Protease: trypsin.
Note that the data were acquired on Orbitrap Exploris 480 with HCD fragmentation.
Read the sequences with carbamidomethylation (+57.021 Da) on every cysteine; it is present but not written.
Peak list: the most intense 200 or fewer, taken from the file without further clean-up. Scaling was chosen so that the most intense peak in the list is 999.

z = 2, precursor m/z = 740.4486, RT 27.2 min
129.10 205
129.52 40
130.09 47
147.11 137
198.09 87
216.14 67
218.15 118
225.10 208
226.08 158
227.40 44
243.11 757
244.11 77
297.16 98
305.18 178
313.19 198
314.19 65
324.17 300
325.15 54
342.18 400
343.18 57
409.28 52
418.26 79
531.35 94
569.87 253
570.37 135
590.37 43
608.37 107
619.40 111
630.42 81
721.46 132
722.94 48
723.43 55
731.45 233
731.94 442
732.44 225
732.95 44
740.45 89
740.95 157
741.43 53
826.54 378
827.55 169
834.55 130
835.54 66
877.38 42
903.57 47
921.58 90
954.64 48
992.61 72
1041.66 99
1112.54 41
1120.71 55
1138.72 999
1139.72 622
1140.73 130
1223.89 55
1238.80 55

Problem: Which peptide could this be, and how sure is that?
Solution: QNVPSKPVVILSAK
Estimated confidence: 0.99

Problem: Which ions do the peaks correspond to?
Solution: 147.11 (y1) | 218.15 (y2) | 305.18 (y3) | 418.26 (y4) | 531.35 (y5) | 630.42 (y6) | 826.54 (y8) | 954.64 (y9) | 1041.66 (y10) | 1138.72 (y11) | 569.87 (y11 2+) | 619.40 (y12 2+) | 243.11 (b2) | 342.18 (b3) | 129.10 (y1-H2O) | 130.09 (y1-NH3) | 1120.71 (y11-H2O) | 225.10 (b2-H2O) | 226.08 (b2-NH3) | 324.17 (b3-H2O) | 325.15 (b3-NH3) | 314.19 (a3) | 731.45 (parent-H2O 2+) | 731.94 (parent-NH3 2+) | 740.45 (parent 2+) | 216.14 (internal SK) | 313.19 (internal PSK) | 409.28 (internal PVVI) | 608.37 (internal PSKPVV) | 244.11 (b2 13C) | 343.18 (b3 13C) | 570.37 (y11 2+ 13C) | 732.44 (parent-NH3 2+ 13C) | 740.95 (parent 2+ 13C) | 827.55 (y8 13C) | 1139.72 (y11 13C) | 1140.73 (y11 13C2)

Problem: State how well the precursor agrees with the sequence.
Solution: Theoretical m/z 740.4483; mass error +0.4 ppm.

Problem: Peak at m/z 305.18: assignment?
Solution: The peak at m/z 305.18 is the ion y3, which here means the last 3 residues (SAK), charge 1+.

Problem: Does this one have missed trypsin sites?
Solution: None present.